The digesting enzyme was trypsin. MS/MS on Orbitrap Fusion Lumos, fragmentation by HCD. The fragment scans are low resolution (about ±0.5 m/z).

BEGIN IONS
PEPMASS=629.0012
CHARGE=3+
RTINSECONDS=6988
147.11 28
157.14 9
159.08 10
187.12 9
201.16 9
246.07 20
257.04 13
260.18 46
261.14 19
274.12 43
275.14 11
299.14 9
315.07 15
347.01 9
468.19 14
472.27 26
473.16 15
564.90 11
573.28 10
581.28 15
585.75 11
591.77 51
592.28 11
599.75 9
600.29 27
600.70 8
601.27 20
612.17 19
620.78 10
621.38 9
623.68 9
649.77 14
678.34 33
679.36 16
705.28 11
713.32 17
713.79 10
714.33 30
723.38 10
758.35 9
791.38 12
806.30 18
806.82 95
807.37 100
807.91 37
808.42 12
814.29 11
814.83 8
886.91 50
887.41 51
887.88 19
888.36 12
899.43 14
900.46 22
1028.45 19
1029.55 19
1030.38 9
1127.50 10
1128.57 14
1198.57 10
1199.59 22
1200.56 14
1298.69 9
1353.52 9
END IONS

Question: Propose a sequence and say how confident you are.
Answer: LC[Carbamidomethyl]GEQVAVEWLKPDLK, confident, 99%

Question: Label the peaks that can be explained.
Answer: y1 147.11 | imm. W 159.08 | a2 246.07 | y2 260.18 | b2 274.12 | y4 472.27 | y10++ 599.75 | y12++ or y6 713.32 | b7 758.35 | y14++ 806.82 | y15++ 886.91 | y7 899.43 | y8 1028.45 | y9 1127.50 | y10 1198.57

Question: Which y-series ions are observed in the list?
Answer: y1, y2, y4, y7, y8, y9, y10, y14 and y15.

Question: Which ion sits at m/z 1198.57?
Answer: m/z 1198.57 = y10; the last 10 residues (AVEWLKPDLK), charge 1+.

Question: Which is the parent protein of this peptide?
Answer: Dead end protein homolog 1 (Dnd1, Q6VY05), residues 206 to 221.